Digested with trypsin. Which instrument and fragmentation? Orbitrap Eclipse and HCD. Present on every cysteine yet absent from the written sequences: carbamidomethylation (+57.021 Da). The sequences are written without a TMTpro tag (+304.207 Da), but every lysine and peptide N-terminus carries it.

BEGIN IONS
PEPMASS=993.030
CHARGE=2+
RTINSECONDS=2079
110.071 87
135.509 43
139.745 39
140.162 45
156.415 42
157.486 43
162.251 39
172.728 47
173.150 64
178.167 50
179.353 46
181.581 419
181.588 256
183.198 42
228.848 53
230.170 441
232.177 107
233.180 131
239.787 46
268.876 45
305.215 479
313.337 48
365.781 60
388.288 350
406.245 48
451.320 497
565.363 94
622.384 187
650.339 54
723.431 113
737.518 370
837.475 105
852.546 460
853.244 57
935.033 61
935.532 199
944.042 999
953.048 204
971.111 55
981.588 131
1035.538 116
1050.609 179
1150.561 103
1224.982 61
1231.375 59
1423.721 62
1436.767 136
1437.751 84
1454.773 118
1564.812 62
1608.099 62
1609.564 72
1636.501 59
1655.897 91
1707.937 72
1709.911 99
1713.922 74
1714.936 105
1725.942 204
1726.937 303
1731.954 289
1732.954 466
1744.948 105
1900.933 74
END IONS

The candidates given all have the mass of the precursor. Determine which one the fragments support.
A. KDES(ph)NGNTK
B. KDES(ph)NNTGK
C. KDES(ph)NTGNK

Answer: C
Per candidate, the matched b and y ions number 6 for A, 6 for B and 8 for C.

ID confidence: very strong
Annotation: 305.215 [cleaved tag]; 451.320 [y1]; 565.363 [y2]; 622.384 [y3]; 723.431 [y4]; 737.518 [b1]; 837.475 [y5]; 852.546 [b2]; 944.042 [precursor-H3PO4++]; 981.588 [b3]; 1035.538 [y7-H3PO4]; 1050.609 [b4-H3PO4]; 1150.561 [y8-H3PO4]; 1436.767 [b8-H3PO4]